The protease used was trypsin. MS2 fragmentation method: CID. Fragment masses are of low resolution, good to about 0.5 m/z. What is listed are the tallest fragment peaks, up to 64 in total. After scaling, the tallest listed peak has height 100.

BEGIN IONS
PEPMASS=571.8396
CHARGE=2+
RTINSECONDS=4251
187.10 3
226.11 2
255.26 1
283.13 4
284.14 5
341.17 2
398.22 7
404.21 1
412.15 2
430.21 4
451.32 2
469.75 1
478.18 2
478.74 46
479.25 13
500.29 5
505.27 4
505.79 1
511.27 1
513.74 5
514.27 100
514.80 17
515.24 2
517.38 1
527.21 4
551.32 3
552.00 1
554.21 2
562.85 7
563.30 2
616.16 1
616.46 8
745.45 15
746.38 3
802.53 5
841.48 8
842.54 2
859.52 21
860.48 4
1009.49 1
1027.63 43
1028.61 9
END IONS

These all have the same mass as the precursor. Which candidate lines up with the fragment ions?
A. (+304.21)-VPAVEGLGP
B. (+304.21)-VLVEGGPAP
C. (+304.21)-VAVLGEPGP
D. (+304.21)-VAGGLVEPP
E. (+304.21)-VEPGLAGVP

Candidate B.

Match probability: 0.99
Identified fragments: 187.10 = y2+, 284.14 = y3+, 341.17 = y4+, 398.22 = y5+, 500.29 = b2-NH3+, 517.38 = b2+, 527.21 = y6+, 562.85 = p-H2O++, 616.46 = b3+, 745.45 = b4+, 746.38 = b4+ isotope, 802.53 = b5+, 841.48 = b6-H2O+, 859.52 = b6+, 860.48 = b6+ isotope, 1027.63 = b8+, 1028.61 = b8+ isotope